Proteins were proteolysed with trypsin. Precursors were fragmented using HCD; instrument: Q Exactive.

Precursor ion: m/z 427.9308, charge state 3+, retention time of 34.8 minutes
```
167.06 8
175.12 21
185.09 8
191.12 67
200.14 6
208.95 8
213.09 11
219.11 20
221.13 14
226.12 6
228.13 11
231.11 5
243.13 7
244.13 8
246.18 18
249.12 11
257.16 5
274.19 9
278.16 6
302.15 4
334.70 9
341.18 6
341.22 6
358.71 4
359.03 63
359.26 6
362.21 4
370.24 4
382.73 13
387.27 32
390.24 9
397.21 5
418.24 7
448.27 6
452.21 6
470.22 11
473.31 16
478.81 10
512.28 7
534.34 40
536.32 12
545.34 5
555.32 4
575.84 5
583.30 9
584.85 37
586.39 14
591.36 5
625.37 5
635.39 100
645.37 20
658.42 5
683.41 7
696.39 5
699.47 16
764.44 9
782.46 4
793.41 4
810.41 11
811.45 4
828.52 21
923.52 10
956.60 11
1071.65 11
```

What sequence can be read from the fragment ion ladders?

Given a precursor m/z of 427.9308 and a charge of 3+, the neutral mass equals 1280.771 Da.

The y ions, taken from the C-terminus, build up from water plus a proton (19.018):
y2 246.18: +227.16 = a mass that would fit K + V
y3 359.26: +113.08 = L/I
y4 473.31: +114.05 = N
y5 586.39: +113.08 = L/I
y6 699.47: +113.08 = L/I
y7 828.52: +129.05 = E
y8 956.60: +128.08 = K
y9 1071.65: +115.05 = D
Remaining mass between the last y ion and MH+: 210.13 = a mass that would fit L/I + P

For the b series, read from the N-terminus and start from a proton (1.007):
b ion 583.30: +582.29 = a stretch of undetermined residues
b ion 696.39: +113.09 = L/I
b ion 923.52: +227.13 = a mass that would fit A + R, or L/I + N, or Q + V
Subtracting water and the last b ion from MH+: 340.25 = a stretch of undetermined residues

Result: (210.13 Da)DKELLNL(227.16 Da), incomplete where a mass is shown. Any L could be I.

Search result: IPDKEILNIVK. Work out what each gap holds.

210.13 Da is IP, whose residues add up to 210.137.
227.16 Da is VK, whose residues add up to 227.163.
Peptide mass: 1280.770 Da (calculated).

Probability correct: 99%
Assignments: [(584.85, "y10^2+"), (828.52, "y7"), (246.18, "y2"), (473.31, "y4"), (699.47, "y6"), (586.39, "y5"), (536.32, "y9^2+"), (1071.65, "y9"), (956.60, "y8"), (478.81, "y8^2+"), (923.52, "b8"), (583.30, "b5"), (390.24, "y10^3+"), (341.18, "int. PDK"), (359.26, "y3"), (341.22, "int. ILN"), (696.39, "b6"), (575.84, "y10-18^2+")]